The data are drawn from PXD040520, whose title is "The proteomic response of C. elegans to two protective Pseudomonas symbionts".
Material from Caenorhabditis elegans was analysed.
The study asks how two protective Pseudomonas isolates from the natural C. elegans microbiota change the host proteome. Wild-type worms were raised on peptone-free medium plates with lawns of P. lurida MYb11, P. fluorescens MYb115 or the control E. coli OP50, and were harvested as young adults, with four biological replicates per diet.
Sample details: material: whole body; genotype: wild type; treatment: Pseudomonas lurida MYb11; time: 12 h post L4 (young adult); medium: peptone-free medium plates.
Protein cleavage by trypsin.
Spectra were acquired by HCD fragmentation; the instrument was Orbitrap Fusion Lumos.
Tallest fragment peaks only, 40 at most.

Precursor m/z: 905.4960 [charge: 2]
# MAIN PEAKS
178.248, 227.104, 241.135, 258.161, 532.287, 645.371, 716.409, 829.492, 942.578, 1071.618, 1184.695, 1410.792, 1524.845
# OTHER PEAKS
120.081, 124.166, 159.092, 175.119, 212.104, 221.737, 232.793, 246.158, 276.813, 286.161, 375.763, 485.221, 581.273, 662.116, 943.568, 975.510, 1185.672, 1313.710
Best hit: WVGGPEIELLAIATNAR
Chance of being right: 99%
Mass error: -0.6 ppm
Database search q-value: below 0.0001
Protein's organism: Caenorhabditis elegans
Precursor neutral mass: 1808.977 Da
Order not shown by the fragments: W1-V2, P5-E6, A13-N15
Peaks accounted for: imm. W (159.092); y(1) (175.119); internal-GGP (212.104); internal-PE (227.104); y(2) (246.158); a(2) (258.161); y(5) (532.287); y(6) (645.371); y(7) (716.409); y(8) (829.492); y(9) (942.578); y(10) (1071.618); y(11) (1184.695); y(13) (1410.792); y(15) (1524.845)